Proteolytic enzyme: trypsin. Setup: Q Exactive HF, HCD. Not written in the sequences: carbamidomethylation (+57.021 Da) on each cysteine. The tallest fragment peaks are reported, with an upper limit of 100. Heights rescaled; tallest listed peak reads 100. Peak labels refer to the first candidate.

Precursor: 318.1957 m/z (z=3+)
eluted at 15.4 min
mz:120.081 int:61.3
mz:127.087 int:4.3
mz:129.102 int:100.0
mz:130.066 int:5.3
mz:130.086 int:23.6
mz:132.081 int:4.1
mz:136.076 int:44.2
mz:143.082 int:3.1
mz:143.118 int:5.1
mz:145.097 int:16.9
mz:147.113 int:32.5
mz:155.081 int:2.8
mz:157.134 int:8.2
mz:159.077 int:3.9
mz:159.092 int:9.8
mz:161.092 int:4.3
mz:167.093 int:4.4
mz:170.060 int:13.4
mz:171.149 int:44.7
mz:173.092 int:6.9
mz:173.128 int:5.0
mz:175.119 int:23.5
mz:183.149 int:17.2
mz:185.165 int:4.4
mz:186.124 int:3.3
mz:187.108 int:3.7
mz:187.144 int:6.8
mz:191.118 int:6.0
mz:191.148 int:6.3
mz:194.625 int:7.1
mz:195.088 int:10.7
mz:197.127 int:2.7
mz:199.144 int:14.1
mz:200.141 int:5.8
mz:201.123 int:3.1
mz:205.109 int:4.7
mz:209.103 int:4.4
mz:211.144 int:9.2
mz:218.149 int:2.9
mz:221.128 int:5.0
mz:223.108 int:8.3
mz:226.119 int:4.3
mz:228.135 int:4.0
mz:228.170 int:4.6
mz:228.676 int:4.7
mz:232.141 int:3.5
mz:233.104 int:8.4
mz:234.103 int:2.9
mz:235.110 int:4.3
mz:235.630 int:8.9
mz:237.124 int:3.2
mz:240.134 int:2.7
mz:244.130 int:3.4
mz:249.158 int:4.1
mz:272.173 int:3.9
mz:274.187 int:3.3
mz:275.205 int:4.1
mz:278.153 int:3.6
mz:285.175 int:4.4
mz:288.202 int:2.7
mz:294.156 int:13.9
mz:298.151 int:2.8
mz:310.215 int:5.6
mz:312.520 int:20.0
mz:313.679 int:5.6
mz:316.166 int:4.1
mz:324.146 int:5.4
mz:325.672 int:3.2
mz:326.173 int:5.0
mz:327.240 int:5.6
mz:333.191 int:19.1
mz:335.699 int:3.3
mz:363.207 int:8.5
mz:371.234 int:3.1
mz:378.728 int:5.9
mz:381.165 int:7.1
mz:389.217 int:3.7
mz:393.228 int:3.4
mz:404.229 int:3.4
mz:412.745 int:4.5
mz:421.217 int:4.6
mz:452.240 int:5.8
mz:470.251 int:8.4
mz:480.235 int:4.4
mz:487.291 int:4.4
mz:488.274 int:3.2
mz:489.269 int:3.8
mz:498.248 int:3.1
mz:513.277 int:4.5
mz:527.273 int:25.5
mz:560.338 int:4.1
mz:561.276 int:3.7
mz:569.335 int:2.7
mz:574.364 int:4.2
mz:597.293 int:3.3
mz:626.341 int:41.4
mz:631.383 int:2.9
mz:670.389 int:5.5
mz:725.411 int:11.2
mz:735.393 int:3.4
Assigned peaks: 129.102 = y1-H2O, 130.086 = y1-NH3, 147.113 = y1, 159.092 = Imm-W, 211.144 = b2-NH3, 228.170 = b2, 235.630 = y3^2, 294.156 = VGH internal, 310.215 = b3-NH3, 312.520 = parent-NH3^3, 313.679 = y5^2, 316.166 = y2-NH3, 327.240 = b3, 333.191 = y2, 363.207 = y6^2, 381.165 = GHW internal, 393.228 = VVGH internal, 404.229 = y7-NH3^2, 412.745 = y7^2, 452.240 = y3-H2O, 470.251 = y3, 480.235 = VGHW internal, 527.273 = y4, 626.341 = y5, 725.411 = y6
ID: KVVVGHWK
Confidence in the match: confident
Mods: none
Formula: C46H73N13O9
Calculated mass: 951.5654 Da
Matched intensity: 42%
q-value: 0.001
Order not fixed by the main ion series: none